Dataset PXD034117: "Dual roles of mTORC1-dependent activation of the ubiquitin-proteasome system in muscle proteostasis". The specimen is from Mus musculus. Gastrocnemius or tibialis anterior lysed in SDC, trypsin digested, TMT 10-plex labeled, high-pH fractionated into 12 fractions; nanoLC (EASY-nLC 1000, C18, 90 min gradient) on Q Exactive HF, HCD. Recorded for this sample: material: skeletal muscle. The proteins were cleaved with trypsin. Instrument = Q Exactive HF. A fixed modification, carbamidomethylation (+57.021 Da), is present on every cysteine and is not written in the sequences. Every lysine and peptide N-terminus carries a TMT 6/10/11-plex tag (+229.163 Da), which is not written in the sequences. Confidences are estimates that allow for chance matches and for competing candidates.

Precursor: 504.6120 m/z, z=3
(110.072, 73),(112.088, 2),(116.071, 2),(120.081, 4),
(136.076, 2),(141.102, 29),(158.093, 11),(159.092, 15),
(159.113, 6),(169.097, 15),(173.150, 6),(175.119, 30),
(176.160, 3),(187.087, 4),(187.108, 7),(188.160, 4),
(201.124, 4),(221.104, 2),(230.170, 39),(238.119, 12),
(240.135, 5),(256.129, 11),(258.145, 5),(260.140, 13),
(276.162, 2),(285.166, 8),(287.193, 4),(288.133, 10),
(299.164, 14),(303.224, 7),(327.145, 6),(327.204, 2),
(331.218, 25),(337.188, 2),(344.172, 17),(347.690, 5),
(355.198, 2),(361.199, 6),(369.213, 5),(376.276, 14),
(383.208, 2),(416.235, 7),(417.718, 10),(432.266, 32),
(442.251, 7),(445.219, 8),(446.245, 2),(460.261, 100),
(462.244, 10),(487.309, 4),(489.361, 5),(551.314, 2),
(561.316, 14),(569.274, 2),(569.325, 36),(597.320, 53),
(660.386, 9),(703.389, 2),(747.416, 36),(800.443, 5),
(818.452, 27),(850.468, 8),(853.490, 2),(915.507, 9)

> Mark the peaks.
y_1 +R = 175.119 | y_2 +W = 361.199 | y_3 +T = 462.244 | y_4 +V = 561.316 | y_5 +V = 660.386 | y_6 +S = 747.416 | y_7 +A = 818.452 | y_8 +P = 915.507 | b_1 +T = 331.218 | b_2 +E = 460.261 | b_3 +H = 597.320 | b_3^2 = 299.164 | b_4^2 +P = 347.690 | b_5^2 +A = 383.208 | y_1-NH3 = 158.093 | y_2-NH3 = 344.172 | y_3-NH3 = 445.219 | y_7-H2O = 800.443 | b_2-H2O = 442.251 | b_6-H2O^2 = 417.718 | a_1 = 303.224 | a_2 = 432.266 | a_3 = 569.325 | internal-PA-CO = 141.102 | internal-SV-CO = 159.113 | internal-PA = 169.097 | internal-SV = 187.108 | internal-VT = 201.124 | internal-PAS-H2O = 238.119 | internal-ASV-H2O = 240.135 | internal-PAS = 256.129 | internal-ASV = 258.145 | internal-TW-CO = 260.140 | internal-TW = 288.133 | internal-PASV = 355.198 | H immonium = 110.072 | R-NH3 immonium = 112.088 | W immonium = 159.092 | tag ion = 230.170

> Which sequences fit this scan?
1) TEHPASVVTWR - 99%